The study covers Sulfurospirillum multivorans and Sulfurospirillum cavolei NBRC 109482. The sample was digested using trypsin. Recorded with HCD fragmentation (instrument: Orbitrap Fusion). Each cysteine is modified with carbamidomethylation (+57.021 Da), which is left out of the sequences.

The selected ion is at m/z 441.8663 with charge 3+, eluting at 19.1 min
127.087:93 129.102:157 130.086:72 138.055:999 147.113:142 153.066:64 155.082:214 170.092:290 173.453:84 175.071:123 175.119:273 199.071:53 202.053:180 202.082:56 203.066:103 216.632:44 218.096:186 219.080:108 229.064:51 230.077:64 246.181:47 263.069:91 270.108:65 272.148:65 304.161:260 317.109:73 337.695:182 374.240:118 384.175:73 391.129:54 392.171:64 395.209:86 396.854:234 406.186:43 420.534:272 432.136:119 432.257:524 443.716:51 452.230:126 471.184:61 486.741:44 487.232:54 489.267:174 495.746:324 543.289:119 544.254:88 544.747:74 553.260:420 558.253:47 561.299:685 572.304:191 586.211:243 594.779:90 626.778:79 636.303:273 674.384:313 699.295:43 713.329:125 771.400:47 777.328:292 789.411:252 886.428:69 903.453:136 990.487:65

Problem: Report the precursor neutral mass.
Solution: Evaluating 3 × (m/z − 1.00728) gives 1322.577 Da.

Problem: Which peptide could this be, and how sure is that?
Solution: AM(ox)DSNDLEKER (secure)

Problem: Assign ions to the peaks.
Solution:
561.299  y4
432.257  y3
553.260  y9^2
495.746  y8^2
674.384  y5
175.119  y1
420.534  p-CH4SO^3
304.161  y2
789.411  y6
586.211  b6-CH4SO
155.082  b2-CH4SO
337.695  y5^2
903.453  y7
452.230  y7^2
175.071  int DS-CO
543.289  y4-H2O
432.136  int DSND
219.080  b2
203.066  int DS
263.069  int M(ox)D
594.779  y10-CH4SO^2
544.254  y9-H2O^2
395.209  y6^2
626.778  y10^2
544.747  y9-NH3^2
317.109  int DSN
886.428  y7-NH3
272.148  y4-H2O^2
270.108  b3-CH4SO
990.487  y8
230.077  int ND
471.184  b5-CH4SO
202.082  int SN
487.232  y8-NH3^2
443.716  y7-NH3^2
771.400  y6-H2O
486.741  y8-H2O^2
216.632  y3^2
699.295  b7-CH4SO

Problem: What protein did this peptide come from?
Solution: Large ribosomal subunit assembly factor BipA (bipA, A0AA86ARL8, Sulfurospirillum multivorans), residues 41 to 51.